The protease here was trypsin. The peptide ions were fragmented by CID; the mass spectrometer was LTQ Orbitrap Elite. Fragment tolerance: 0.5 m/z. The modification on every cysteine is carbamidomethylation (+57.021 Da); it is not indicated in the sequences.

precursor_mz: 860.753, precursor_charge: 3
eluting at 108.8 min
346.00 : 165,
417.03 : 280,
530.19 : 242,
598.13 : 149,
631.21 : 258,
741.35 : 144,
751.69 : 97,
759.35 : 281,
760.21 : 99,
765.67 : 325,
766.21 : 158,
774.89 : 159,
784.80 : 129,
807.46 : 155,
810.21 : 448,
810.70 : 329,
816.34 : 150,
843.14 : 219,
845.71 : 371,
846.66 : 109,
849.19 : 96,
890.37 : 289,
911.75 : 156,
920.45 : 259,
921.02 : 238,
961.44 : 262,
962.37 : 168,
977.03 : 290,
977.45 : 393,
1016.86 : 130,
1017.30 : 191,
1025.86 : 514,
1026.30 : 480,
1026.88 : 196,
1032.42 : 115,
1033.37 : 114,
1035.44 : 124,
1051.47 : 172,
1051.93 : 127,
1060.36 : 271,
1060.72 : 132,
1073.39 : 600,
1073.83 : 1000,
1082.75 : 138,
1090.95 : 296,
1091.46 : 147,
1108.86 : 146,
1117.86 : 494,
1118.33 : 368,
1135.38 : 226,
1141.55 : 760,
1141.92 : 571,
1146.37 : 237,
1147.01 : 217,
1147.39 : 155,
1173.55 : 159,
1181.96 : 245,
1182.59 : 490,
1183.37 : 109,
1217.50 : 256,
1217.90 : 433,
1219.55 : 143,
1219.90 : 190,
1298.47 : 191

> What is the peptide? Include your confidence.
AAGFNPEAYTLYSYAAMQTIAGAAK [99%]

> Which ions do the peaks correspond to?
346.00: y4
417.03: y5
530.19: y6 or a6
598.13: y12++
631.21: y7
741.35: y8-H2O
759.35: y8
760.21: y8 isotope
765.67: b14-H2O++
774.89: b14++
810.21: b15++
845.71: b16++
890.37: y9
911.75: y17++ or b17++
961.44: y10
962.37: y10 isotope
1016.86: b19-H2O++
1025.86: b19++
1032.42: y11
1060.36: y20++
1073.39: b20-H2O++
1082.75: b20++
1118.33: b21++
1135.38: b11
1146.37: b22++
1181.96: b23++ or y22-H2O++
1217.90: b24++
1219.55: y23++
1298.47: b12

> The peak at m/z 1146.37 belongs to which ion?
m/z 1146.37 represents b22++, namely the first 22 residues (AAGFNPEAYTLYSYAAMQTIAG), charge 2+.

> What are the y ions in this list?
y4, y5, y7, y8, y9, y10, y11, y12, y20 and y23.

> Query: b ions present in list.
b11, b12, b14, b15, b16, b19, b20, b21, b22 and b24.